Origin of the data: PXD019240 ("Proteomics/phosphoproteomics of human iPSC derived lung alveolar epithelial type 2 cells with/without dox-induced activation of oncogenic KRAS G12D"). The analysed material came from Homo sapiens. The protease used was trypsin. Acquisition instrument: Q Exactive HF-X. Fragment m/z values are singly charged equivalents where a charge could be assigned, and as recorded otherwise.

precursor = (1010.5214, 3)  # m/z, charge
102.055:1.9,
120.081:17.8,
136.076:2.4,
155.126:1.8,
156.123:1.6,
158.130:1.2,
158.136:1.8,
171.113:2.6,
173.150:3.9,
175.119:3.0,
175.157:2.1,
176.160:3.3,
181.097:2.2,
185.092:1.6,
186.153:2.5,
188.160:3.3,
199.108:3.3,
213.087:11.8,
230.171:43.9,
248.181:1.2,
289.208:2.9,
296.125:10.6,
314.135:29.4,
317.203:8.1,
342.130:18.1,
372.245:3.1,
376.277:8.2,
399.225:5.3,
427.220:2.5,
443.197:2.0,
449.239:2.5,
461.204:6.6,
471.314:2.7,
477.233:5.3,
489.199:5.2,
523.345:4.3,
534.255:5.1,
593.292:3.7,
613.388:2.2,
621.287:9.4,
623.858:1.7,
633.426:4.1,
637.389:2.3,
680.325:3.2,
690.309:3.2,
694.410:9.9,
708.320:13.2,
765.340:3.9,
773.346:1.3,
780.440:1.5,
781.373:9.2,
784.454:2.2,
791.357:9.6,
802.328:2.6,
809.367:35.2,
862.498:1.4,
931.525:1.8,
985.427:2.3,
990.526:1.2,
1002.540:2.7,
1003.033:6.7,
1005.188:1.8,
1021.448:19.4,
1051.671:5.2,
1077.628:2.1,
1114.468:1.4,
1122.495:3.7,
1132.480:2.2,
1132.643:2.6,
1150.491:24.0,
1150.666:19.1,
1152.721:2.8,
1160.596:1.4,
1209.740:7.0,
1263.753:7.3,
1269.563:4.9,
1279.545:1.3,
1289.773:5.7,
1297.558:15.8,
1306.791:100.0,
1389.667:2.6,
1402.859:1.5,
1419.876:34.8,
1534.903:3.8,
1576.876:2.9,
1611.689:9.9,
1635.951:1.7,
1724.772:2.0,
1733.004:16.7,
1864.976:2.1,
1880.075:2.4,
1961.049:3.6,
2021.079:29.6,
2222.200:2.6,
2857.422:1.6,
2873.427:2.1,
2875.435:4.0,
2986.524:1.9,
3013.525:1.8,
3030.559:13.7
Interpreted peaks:
- 376.277: y1
- 523.345: y2
- 637.389: y3
- 694.410: y4
- 1051.671: y5
- 1152.721: y6
- 1209.740: y7
- 1306.791: y8
- 1419.876: y9
- 1534.903: y10
- 1635.951: y11
- 1733.004: y12
- 1880.075: y13
- 317.203: b1
- 477.233: b2
- 534.255: b3
- 621.287: b4
- 708.320: b5
- 809.367: b6
- 1021.448: b8
- 1150.491: b9
- 1297.558: b10
- 1289.773: y8-NH3
- 1402.859: y9-NH3
- 690.309: b5-H2O
- 791.357: b6-H2O
- 1132.480: b9-H2O
- 1279.545: b10-H2O
- 289.208: a1
- 449.239: a2
- 593.292: a4
- 680.325: a5
- 781.373: a6
- 1122.495: a9
- 1269.563: a10
- 171.113: internal-TP-CO
- 181.097: internal-TP-H2O
- 185.092: internal-PD-CO
- 199.108: internal-TP
- 213.087: internal-PD
- 296.125: internal-TPD-H2O
- 314.135: internal-TPD
- 342.130: internal-PDE
- 427.220: internal-PTDI
- 461.204: internal-FPTD
- 489.199: internal-PDEF
- 613.388: internal-PGTK(tmt)
- 784.454: internal-PGTK(tmt)GN
- 102.055: imm(E)
- 120.081: imm(F)
- 230.171: whole tag
Possible sequences:
- (tmt)-SC(cam)GSSTPDEFPTDIPGTK(tmt)GNFK(tmt) (99%)
PTMs: a TMT 6/10/11-plex tag on the N-terminus, carbamidomethylation on C2, a TMT 6/10/11-plex tag on K18 and a TMT 6/10/11-plex tag on K22
Precursor error: +0.1 ppm
Cleavages seen: 20 of 21
From protein: Eukaryotic translation initiation factor 2 subunit 3 (EIF2S3, P41091)
Species: Homo sapiens
Precursor neutral mass: 3028.542 Da
Order not shown by the fragments: P7-D8